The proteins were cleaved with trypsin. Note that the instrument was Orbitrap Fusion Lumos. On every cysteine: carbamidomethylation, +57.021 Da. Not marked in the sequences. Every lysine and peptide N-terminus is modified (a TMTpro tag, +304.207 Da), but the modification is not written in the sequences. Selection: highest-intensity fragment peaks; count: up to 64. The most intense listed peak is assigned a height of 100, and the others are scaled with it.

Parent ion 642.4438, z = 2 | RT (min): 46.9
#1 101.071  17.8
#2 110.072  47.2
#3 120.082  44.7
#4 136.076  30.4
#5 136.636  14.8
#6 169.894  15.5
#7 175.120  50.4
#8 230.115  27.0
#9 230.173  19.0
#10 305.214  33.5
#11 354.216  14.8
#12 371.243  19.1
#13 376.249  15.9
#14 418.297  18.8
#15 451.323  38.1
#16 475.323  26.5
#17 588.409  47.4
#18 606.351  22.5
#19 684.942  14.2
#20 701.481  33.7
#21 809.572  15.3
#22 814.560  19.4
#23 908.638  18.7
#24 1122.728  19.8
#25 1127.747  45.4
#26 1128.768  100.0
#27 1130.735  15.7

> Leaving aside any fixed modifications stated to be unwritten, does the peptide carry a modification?
No reportable modification.

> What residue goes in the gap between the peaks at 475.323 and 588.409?
The distance between the peaks is 113.086, which fits the residue mass of leucine or isoleucine (L/I), 113.084.

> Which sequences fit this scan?
AVIILVPVR
ID confidence: very high
Not ruled out: nothing close

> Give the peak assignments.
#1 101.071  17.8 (n/a)
#2 110.072  47.2 (n/a)
#3 120.082  44.7 (n/a)
#4 136.076  30.4 (n/a)
#5 136.636  14.8 (n/a)
#6 169.894  15.5 (n/a)
#7 175.120  50.4 (y1)
#8 230.115  27.0 (n/a)
#9 230.173  19.0 (n/a)
#10 305.214  33.5 (cleaved tag)
#11 354.216  14.8 (y3-NH3)
#12 371.243  19.1 (y3)
#13 376.249  15.9 (b1)
#14 418.297  18.8 (n/a)
#15 451.323  38.1 (n/a)
#16 475.323  26.5 (b2)
#17 588.409  47.4 (b3)
#18 606.351  22.5 (n/a)
#19 684.942  14.2 (n/a)
#20 701.481  33.7 (b4)
#21 809.572  15.3 (y7)
#22 814.560  19.4 (n/a)
#23 908.638  18.7 (y8)
#24 1122.728  19.8 (n/a)
#25 1127.747  45.4 (n/a)
#26 1128.768  100.0 (n/a)
#27 1130.735  15.7 (n/a)